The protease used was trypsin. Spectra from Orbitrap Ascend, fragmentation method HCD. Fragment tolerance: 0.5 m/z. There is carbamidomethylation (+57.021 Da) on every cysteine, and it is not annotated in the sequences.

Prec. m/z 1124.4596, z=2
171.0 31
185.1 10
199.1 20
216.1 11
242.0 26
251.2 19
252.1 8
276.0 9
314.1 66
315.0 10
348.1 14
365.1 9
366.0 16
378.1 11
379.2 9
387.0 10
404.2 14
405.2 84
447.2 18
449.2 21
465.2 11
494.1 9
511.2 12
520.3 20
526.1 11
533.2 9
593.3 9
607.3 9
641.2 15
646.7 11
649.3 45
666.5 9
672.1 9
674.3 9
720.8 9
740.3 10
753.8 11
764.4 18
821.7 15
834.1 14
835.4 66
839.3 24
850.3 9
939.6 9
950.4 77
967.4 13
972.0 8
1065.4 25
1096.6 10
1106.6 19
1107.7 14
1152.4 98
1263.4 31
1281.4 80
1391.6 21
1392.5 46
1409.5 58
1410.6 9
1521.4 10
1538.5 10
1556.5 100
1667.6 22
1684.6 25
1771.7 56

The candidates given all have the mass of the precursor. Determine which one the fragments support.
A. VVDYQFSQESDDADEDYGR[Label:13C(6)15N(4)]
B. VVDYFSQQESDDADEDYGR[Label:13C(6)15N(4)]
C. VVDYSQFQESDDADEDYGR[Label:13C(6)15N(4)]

C = VVDYSQFQESDDADEDYGR[Label:13C(6)15N(4)]. Per candidate, the matched b and y ions number 20 for A, 20 for B and 22 for C.

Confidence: almost certain
Interpreted peaks:
  185.1 y1
  242.0 y2
  405.2 y3
  520.3 y4
  649.3 y5
  764.4 y6
  835.4 y7
  950.4 y8
  1065.4 y9
  533.2 y9(2+)
  1152.4 y10
  1281.4 y11
  641.2 y11(2+)
  1409.5 y12
  1556.5 y13
  1684.6 y14
  1771.7 y15
  199.1 b2
  314.1 b3
  839.3 b7
  967.4 b8
  1096.6 b9
  387.0 y3-H2O
  1391.6 y12-H2O
  1392.5 y12-NH3
  1538.5 y13-H2O
  1667.6 y14-NH3
  834.1 y14-H2O(2+)
  674.3 b6-H2O
  171.0 a2
  449.2 a4
  1410.6 y12 M+1